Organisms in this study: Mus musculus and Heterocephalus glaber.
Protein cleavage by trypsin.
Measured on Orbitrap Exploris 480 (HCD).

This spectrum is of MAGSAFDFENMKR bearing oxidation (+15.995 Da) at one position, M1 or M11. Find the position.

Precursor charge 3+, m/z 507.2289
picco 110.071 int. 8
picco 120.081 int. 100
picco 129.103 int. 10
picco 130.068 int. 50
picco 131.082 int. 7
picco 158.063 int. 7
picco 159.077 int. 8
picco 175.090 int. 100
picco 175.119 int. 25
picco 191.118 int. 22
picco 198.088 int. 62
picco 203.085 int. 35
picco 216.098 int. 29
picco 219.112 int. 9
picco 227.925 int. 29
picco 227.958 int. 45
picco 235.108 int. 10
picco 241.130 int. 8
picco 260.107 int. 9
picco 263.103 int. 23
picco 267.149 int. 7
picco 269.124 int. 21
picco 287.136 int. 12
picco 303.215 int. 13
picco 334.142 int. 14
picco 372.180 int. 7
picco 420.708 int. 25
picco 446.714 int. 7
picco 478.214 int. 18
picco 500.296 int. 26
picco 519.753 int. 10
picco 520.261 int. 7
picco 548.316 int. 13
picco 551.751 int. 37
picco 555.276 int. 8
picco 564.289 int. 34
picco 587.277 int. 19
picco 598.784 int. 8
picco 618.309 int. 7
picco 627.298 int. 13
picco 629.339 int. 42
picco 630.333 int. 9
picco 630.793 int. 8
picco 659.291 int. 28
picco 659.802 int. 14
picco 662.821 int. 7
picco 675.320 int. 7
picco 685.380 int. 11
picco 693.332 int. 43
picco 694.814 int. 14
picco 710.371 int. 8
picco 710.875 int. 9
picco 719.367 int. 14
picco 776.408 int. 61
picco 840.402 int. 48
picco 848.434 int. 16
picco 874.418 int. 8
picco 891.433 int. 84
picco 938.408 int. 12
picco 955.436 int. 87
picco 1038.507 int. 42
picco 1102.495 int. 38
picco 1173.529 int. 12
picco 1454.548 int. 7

The modification resides on M11; written in full, MAGSAFDFENM(+15.99)KR. The observation of y5 at 693.332, y6 at 840.402 and y7 at 955.436 is consistent with M11 and inconsistent with M1.

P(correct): 99%
Labelled peaks:
ion	m/z
Imm-F	120.081
a2	175.090
y7	955.436
y7-CH4SO	891.433
internal AGS-H2O	198.088
y6-CH4SO	776.408
y6	840.402
y5	693.332
y5-CH4SO	629.339
y8	1102.495
y8 2+	551.751
b2	203.085
y4	564.289
internal AGS	216.098
y11 2+	659.291
y4-CH4SO	500.296
y6 2+	420.708
y1	175.119
internal FD	263.103
internal AF-CO	191.118
y9 2+	587.277
y7 2+	478.214
y12 2+	694.814
internal AFD	334.142
y11-CH4SO 2+	627.298
y2	303.215
internal AGSA	287.136
y9	1173.529
y7-NH3	938.408
y8-CH4SO 2+	519.753
internal FD-CO	235.108
internal AF	219.112
b3	260.107
y10 2+	630.793
internal SA	159.077
y10-CH4SO 2+	598.784
internal SA-CO	131.082
y12-CH4SO 2+	662.821
y5-H2O	675.320